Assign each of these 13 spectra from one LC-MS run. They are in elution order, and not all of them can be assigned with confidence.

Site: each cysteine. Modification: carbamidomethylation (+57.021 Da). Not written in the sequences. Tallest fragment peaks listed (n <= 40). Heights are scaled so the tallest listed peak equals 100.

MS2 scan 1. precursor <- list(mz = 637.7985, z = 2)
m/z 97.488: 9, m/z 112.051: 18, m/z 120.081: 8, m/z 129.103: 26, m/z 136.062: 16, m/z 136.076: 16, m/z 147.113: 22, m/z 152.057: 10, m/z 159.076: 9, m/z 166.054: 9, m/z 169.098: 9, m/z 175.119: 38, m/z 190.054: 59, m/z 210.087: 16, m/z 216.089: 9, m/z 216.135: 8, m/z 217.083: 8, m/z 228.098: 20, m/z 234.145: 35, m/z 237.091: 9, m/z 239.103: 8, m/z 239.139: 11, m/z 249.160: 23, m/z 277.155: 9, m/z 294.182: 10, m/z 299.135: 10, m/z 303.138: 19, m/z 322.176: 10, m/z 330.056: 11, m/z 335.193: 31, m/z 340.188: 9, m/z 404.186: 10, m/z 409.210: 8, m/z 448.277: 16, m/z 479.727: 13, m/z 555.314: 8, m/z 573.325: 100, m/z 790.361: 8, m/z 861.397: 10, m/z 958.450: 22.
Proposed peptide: ASSAPAEAEGAEGK
Match confidence: strong, 90%
Order not fixed by the main ion series: A1-S2, S3-A4, E7-G13
Assignments: y_1-H2O (129.103); y_1 (147.113); b_2 (159.076); b_3-H2O (228.098); b_4-H2O (299.135); y_10++ (479.727); y_8 (790.361); y_9 (861.397); y_10 (958.450)

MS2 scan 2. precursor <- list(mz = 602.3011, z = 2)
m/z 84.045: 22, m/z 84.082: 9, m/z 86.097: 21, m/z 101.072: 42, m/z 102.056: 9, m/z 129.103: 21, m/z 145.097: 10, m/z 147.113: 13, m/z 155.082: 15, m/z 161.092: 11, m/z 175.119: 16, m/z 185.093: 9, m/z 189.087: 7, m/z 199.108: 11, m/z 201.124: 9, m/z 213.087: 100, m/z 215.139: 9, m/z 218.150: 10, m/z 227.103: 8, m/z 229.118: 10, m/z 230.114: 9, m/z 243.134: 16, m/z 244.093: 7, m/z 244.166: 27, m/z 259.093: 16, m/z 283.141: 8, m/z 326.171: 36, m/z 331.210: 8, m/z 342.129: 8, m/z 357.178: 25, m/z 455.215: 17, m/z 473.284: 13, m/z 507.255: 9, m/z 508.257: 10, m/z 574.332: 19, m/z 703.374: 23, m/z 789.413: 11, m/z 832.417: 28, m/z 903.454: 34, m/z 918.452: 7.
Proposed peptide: ATQAEETAAGVR
Match confidence: very strong, 99%
Order not fixed by the main ion series: A1-Q3, G10-V11
Assignments: E-H2O immonium (84.045); Q immonium (101.072); E immonium (102.056); a_2 (145.097); b_2-H2O (155.082); y_1 (175.119); b_3-H2O (283.141); y_3 (331.210); y_5 (473.284); y_10-H2O++ (507.255); y_6 (574.332); y_7 (703.374); y_8 (832.417); y_9 (903.454)

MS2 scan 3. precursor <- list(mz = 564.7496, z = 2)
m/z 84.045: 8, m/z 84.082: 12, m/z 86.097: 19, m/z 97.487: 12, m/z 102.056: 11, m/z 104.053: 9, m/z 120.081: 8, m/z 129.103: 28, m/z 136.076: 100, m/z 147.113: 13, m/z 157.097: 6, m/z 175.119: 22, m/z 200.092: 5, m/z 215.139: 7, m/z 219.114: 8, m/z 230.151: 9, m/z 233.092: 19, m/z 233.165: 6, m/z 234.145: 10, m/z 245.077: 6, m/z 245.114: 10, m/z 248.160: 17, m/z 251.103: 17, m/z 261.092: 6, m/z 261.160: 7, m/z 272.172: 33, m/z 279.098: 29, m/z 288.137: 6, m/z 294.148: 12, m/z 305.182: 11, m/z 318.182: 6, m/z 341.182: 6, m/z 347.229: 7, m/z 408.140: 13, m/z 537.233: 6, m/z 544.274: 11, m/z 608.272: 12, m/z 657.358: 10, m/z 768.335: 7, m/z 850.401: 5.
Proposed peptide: YDEIANEM[+15.9949]K
Match confidence: very strong, 99%
Order not fixed by the main ion series: Y1-D2, N6-E7
Assignments: E-H2O immonium (84.045); K-NH3 immonium (84.082); L/I immonium (86.097); E immonium (102.056); M immonium (104.053); y_1-H2O (129.103); Y immonium (136.076); y_1 (147.113); y_2-CH4SO (230.151); int(DE) (245.077); a_2 (251.103); b_2 (279.098); y_2 (294.148); b_3 (408.140); y_4 (537.233); y_5-CH4SO (544.274); y_5 (608.272); y_6-CH4SO (657.358); y_7 (850.401)

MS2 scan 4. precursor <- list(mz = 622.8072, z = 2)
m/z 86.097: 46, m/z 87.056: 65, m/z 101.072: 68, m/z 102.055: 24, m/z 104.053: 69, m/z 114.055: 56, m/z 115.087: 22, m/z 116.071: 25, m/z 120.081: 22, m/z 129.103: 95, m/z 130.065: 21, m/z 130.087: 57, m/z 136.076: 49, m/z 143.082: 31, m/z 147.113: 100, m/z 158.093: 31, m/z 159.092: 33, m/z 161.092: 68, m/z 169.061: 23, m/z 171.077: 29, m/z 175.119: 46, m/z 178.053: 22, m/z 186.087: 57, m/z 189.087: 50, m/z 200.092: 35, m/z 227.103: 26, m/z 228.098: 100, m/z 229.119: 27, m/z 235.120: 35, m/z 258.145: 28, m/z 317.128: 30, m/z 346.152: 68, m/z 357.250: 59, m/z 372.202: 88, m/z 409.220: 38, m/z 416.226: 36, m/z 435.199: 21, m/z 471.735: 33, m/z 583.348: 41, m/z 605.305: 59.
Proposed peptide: ANANDK[+42.0106]QWQK
Match confidence: weak, 50%
Alternatives: [+42.0106]-ANANDKQWQK (very weak, 5%); none of these (weak, 45%)
The peaks do not settle the modification site.
Assignments, assuming the first: N immonium (87.056); Q immonium (101.072); y_1-H2O (129.103); y_1-NH3 (130.087); y_1 (147.113); a_2 (158.093); W immonium (159.092); b_2-NH3 (169.061); b_2 (186.087); y_2-NH3 (258.145)

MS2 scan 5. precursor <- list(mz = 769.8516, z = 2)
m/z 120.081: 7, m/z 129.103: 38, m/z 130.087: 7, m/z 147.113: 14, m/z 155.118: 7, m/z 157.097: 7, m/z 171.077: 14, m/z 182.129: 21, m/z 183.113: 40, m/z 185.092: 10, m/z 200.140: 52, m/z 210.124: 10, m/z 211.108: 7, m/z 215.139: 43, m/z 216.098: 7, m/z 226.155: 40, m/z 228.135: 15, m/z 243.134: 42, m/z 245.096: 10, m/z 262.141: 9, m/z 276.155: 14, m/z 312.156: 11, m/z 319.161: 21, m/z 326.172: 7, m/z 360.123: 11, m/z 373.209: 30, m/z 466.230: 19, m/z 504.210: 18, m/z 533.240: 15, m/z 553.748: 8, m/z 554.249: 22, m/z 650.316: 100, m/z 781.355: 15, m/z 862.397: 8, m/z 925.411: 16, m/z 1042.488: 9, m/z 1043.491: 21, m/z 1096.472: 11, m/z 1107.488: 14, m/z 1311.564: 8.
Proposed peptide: QVTNGNGSMP[+15.9949]AFGDK
Match confidence: weak, 55%
Alternatives: QVTNGNGSM[+15.9949]PAFGDK (weak, 40%)
The peaks do not settle the modification site.
Assignments, assuming the first: F immonium (120.081); y_1-H2O (129.103); y_1-NH3 (130.087); y_1 (147.113); int(P[+15.9949]A-CO) (157.097); int(P[+15.9949]A) (185.092); a_2 (200.140); b_2-H2O (210.124); b_2-NH3 (211.108); int(TN) (216.098); b_2 (228.135); int(MP[+15.9949]) (245.096); y_2 (262.141); b_3-NH3 (312.156); y_3 (319.161); y_4 (466.230); int(P[+15.9949]AFGD) (504.210); y_6 (650.316); y_7 (781.355); y_9 (925.411); y_11 (1096.472); y_13 (1311.564)

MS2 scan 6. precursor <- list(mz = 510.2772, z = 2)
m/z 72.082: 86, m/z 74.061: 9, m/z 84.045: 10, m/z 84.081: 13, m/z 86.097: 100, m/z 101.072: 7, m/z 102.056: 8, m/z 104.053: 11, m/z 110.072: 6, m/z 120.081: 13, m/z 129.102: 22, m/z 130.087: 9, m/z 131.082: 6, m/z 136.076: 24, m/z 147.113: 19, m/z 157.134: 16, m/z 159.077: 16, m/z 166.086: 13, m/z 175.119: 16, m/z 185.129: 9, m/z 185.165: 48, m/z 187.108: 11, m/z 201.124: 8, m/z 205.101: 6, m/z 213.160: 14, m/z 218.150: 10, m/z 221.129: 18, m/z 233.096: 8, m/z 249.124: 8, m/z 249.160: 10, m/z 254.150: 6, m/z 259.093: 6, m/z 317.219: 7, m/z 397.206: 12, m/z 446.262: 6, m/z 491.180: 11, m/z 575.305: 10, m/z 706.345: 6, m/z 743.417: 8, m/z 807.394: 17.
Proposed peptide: VLTMEEVAK
Match confidence: very strong, 99%
Order not fixed by the main ion series: V1-L2
Assignments: V immonium (72.082); T immonium (74.061); E-H2O immonium (84.045); K-NH3 immonium (84.081); L/I immonium (86.097); E immonium (102.056); M immonium (104.053); y_1-H2O (129.102); y_1-NH3 (130.087); y_1 (147.113); a_2 (185.165); y_2-NH3 (201.124); int(TM-CO) (205.101); b_2 (213.160); y_2 (218.150); int(TM) (233.096); int(EE) (259.093); y_3 (317.219); y_4 (446.262); int(TMEE) (491.180); y_5 (575.305); y_6 (706.345); y_7 (807.394)

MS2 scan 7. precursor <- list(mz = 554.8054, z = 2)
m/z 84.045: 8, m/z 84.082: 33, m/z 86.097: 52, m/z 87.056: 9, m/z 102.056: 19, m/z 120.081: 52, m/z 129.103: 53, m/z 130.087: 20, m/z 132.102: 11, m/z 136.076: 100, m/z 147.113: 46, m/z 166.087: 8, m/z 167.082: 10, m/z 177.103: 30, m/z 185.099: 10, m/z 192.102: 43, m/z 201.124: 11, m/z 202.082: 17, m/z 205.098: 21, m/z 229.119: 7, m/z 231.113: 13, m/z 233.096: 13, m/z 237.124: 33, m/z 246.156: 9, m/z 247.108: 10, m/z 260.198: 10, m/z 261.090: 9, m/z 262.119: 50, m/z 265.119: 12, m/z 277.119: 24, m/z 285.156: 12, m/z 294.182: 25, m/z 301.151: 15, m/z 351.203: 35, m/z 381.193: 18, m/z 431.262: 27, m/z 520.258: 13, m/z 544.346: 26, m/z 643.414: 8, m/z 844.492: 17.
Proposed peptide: YTSNVIGNLK
Match confidence: very strong, 99%
Order not fixed by the main ion series: Y1-T2, S3-N4, G7-N8
Assignments: K-NH3 immonium (84.082); L/I immonium (86.097); N immonium (87.056); y_1-H2O (129.103); y_1-NH3 (130.087); Y immonium (136.076); y_1 (147.113); a_2 (237.124); b_2-H2O (247.108); y_2 (260.198); b_2 (265.119); int(IGN) (285.156); int(SNV) (301.151); y_4 (431.262); y_5 (544.346); y_6 (643.414); y_8 (844.492)

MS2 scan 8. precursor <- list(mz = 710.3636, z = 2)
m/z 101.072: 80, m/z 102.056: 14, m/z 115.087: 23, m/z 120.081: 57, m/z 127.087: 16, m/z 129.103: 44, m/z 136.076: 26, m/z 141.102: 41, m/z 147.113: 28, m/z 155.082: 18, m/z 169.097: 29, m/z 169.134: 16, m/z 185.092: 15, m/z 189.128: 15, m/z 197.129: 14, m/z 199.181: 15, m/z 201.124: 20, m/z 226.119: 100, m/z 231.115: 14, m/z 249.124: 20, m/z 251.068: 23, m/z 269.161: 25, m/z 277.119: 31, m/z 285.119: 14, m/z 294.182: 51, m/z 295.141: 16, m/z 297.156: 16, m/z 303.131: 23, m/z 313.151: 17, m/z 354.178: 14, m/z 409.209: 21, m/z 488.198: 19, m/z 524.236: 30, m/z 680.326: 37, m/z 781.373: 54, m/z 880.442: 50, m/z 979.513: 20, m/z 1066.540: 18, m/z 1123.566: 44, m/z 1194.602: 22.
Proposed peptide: AGPAGSVVTGVDDFK
Match confidence: very strong, 99%
Order not fixed by the main ion series: A1-P3, G10-V11
Assignments: a_2 (101.072); F immonium (120.081); int(GP-CO) (127.087); y_1-H2O (129.103); int(PA-CO) (141.102); y_1 (147.113); int(GP) (155.082); int(PA) (169.097); int(VT) (201.124); b_3 (226.119); a_4 (269.161); y_2 (294.182); b_4 (297.156); int(PAGS) (313.151); b_5 (354.178); y_3 (409.209); y_4 (524.236); y_6 (680.326); y_7 (781.373); y_8 (880.442); y_9 (979.513); y_10 (1066.540); y_11 (1123.566); y_12 (1194.602)

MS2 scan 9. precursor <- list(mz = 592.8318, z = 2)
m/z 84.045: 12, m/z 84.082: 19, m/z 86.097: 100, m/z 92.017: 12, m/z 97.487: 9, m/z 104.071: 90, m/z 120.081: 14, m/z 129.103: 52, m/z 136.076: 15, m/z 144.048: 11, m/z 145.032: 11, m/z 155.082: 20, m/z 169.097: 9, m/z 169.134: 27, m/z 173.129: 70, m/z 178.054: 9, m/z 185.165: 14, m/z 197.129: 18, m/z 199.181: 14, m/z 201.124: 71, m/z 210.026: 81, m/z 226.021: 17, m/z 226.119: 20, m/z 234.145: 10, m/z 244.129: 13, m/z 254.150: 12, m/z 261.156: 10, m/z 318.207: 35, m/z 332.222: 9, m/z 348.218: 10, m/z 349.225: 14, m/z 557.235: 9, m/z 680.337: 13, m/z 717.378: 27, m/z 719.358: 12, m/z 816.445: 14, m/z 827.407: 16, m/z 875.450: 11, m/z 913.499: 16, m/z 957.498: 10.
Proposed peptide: VLPGVAALDDSK
Match confidence: strong, 90%
Order not fixed by the main ion series: V1-P3, G4-V5, A6-D10, S11-K12
Assignments: K-NH3 immonium (84.082); L/I immonium (86.097); y_1-H2O (129.103); a_2 (185.165); y_2 (234.145); b_4-H2O (349.225); y_7 (719.358); y_9 (875.450)

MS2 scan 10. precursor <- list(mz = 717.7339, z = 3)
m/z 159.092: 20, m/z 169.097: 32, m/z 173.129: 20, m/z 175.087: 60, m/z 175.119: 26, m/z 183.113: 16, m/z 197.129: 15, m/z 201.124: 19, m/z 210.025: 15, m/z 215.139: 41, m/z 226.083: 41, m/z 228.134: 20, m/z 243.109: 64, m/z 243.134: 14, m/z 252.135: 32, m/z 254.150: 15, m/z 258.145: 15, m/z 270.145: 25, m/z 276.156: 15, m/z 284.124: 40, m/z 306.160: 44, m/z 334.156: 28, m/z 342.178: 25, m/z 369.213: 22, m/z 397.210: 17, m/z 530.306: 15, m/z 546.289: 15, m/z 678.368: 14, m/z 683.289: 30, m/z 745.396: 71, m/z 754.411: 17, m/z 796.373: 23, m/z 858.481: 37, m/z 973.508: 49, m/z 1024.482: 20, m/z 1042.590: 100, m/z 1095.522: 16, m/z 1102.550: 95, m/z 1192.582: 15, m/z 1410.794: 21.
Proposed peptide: NQVTAVGAPATVPSGDKIGVAAK
Match confidence: weak, 60%
Alternatives: none of these (weak, 40%)
Assignments: y_2-NH3 (201.124); b_2-NH3 (226.083); int(AVG) (228.134); b_2 (243.109); int(PAT-H2O) (252.135); int(PAT) (270.145); b_3 (342.178); int(PATV) (369.213); y_11 (1042.590); y_15 (1410.794)

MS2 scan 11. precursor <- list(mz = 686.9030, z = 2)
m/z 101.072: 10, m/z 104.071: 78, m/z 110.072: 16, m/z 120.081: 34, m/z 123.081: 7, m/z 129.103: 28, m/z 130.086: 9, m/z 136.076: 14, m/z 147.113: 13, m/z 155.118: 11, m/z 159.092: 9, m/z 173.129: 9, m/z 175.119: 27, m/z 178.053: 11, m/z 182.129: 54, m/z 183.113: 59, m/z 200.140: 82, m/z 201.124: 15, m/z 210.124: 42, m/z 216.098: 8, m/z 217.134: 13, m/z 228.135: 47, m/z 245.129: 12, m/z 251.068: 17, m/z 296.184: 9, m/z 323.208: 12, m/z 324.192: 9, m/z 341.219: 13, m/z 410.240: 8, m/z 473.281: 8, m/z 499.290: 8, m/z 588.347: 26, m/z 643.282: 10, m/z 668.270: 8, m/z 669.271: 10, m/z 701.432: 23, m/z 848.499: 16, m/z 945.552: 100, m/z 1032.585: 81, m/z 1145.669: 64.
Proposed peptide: QVISPFVSQVIR
Match confidence: very strong, 99%
Order not fixed by the main ion series: Q1-V2, V7-I11
Assignments: a_1 (101.072); F immonium (120.081); int(IS-CO) (173.129); y_1 (175.119); int(IS-H2O) (183.113); a_2 (200.140); int(IS) (201.124); b_2-H2O (210.124); int(SQ) (216.098); int(PF-CO) (217.134); b_2 (228.135); int(PF) (245.129); b_3-H2O (323.208); b_3-NH3 (324.192); b_3 (341.219); b_4-H2O (410.240); y_8++ (473.281); y_6 (701.432); y_7 (848.499); y_8 (945.552); y_9 (1032.585); y_10 (1145.669)

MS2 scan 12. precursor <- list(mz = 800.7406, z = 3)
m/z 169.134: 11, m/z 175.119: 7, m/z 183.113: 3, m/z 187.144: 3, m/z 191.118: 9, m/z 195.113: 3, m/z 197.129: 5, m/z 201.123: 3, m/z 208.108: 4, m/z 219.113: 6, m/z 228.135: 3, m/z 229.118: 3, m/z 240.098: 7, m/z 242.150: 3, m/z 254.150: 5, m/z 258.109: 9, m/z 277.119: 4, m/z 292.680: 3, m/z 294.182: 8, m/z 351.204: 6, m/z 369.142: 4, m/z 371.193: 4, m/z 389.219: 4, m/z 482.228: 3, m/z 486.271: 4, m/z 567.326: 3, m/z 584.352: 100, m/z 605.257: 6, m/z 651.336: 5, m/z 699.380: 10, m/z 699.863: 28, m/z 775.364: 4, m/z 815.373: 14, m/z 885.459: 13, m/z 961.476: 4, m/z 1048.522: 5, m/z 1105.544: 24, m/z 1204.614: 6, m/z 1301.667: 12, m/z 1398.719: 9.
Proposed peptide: AFEQELGVQPPVGYWDPAGLAR
Match confidence: very strong, 99%
Order not fixed by the main ion series: A1-F2, E3-E5, L6-G7, V8-Q9, P17-A21
Assignments: int(PV-CO) (169.134); y_1 (175.119); a_2 (191.118); int(PP) (195.113); int(PV) (197.129); b_2 (219.113); int(VQ) (228.135); int(EQ-H2O) (240.098); int(AGL) (242.150); int(PVG) (254.150); int(EQ) (258.109); int(FE) (277.119); y_6++ (292.680); int(PPV) (294.182); int(PPVG) (351.204); int(QEL) (371.193); y_6-NH3 (567.326); y_6 (584.352); b_5 (605.257); y_12++ (651.336); y_7 (699.380); y_13++ (699.863); b_7 (775.364); y_8 (885.459); y_9 (1048.522); y_10 (1105.544); y_11 (1204.614); y_12 (1301.667); y_13 (1398.719)

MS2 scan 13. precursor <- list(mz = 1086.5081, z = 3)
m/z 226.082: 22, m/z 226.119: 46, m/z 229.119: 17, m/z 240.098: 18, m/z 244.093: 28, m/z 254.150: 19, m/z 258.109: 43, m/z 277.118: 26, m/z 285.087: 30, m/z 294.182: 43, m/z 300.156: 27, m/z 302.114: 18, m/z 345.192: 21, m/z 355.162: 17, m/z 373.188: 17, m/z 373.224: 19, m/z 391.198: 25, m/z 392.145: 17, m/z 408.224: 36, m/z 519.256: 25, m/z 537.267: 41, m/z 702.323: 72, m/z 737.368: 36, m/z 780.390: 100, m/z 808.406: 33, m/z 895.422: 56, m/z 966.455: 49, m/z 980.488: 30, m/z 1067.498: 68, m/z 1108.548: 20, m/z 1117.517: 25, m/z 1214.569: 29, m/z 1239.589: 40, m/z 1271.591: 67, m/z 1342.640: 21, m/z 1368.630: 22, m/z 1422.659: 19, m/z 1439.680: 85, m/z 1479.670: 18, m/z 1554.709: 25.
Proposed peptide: AFENELGVQEPVGFWDPAGFTADGSVENFK
Match confidence: strong, 90%
Order not fixed by the main ion series: A1-E10, V12-W15, G19-F20, G24-V26, F29-K30
Assignments: int(EN-H2O) (226.082); int(PAG) (226.119); int(VE) (229.119); int(QE-H2O) (240.098); int(EN) (244.093); int(PVG) (254.150); int(QE) (258.109); int(FE) (277.118); y_2 (294.182); int(ELG) (300.156); int(WD) (302.114); int(QEP) (355.162); int(PAGF) (373.188); y_3-NH3 (391.198); y_3 (408.224); y_4-H2O (519.256); y_4 (537.267); int(PVGFWD) (702.323); y_7 (780.390); y_8 (895.422); y_9 (966.455); y_10 (1067.498); b_10 (1117.517); b_11 (1214.569); y_12 (1271.591); y_13 (1342.640); y_14-NH3 (1422.659); y_14 (1439.680); y_15 (1554.709)

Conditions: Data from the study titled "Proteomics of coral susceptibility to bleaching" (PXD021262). The study asks how coral proteomes relate to susceptibility to thermal bleaching. Colonies of Montipora capitata were split in half; one half was heated to 30°C to induce bleaching while the other stayed at ambient 25°C, and samples were taken before bleaching and at time points through recovery. Sample details: organism: Montipora capitata; material: coral tissue and skeletal matrix. The protease here was trypsin. Acquisition details: instrument Q Exactive, fragmentation HCD.